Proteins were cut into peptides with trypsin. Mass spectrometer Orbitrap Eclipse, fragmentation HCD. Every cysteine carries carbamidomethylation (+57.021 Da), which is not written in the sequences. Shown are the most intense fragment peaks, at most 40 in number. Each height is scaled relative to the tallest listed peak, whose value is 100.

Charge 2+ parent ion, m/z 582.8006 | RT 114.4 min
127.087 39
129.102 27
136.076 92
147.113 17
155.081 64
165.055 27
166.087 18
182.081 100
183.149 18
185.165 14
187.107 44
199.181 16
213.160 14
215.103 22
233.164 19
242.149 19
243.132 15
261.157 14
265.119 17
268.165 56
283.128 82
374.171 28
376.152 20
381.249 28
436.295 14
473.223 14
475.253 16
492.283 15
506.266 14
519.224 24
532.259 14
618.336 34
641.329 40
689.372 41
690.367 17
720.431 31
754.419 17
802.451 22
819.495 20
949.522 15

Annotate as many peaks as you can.
182.081 (y1 +Y), 283.128 (y2 +T), 155.081 (b2 +GP), 268.165 (b3 +I), 381.249 (b4 +L), 641.329 (b6 +ME), 754.419 (b7 +L), 265.119 (y2-H2O), 127.087 (a2), 242.149 (internal-LQ), 243.132 (internal-EL), 374.171 (internal-LME), 136.076 (imm Y)

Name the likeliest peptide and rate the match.
GPILMELQTY - 99%